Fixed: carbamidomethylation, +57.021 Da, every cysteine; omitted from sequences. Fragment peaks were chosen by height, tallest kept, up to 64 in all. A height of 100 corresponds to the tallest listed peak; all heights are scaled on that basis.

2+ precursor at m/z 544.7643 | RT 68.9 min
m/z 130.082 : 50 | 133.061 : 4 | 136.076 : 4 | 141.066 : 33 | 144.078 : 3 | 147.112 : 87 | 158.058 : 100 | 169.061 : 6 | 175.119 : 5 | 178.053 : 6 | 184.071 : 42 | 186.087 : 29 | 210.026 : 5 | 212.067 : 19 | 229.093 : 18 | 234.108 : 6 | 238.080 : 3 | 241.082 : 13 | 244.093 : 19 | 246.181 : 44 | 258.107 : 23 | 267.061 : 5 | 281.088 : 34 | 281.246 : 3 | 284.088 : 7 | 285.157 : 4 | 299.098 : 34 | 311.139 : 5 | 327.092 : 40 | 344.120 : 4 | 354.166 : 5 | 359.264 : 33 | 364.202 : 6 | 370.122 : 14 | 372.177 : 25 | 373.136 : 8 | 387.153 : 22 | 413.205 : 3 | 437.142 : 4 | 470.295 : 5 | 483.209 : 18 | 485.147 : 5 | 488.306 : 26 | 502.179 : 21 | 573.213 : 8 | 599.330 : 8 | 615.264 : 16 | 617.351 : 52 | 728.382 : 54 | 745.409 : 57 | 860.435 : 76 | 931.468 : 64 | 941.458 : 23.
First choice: [Carbamyl]-NADQEELVK
Confidence: 0.85
Mods: carbamylation on the N-terminus | Theoretical neutral mass: 1087.5146 Da | Error: -0.5 ppm | Bonds covered: 8 of 8 | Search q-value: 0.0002 | Protein: Collagen alpha-3(VI) chain (COL6A3, P12111) | Taxon: Homo sapiens | Precursor neutral mass: 1087.514 Da | Order not shown by the fragments: none
Explained peaks:
b1	158.058
y1	147.112
y7	860.435
y8	931.468
y6	745.409
y6-NH3	728.382
y5	617.351
y2	246.181
b3-NH3	327.092
y3	359.264
y4	488.306
internal-EEL	372.177
internal-QE	258.107
internal-QEE	387.153
internal-DQEE	502.179
internal-DQ	244.093
b2-NH3	212.067
b2	229.093
internal-DQE	373.136
y6-H2O++	364.202
y4-H2O	470.295
internal-EEL-H2O	354.166
b3	344.120

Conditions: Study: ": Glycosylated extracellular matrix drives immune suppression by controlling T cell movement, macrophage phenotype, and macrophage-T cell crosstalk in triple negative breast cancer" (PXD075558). The sample analysed here came from Homo sapiens. The peptides result from digestion with trypsin. Recorded on Q Exactive.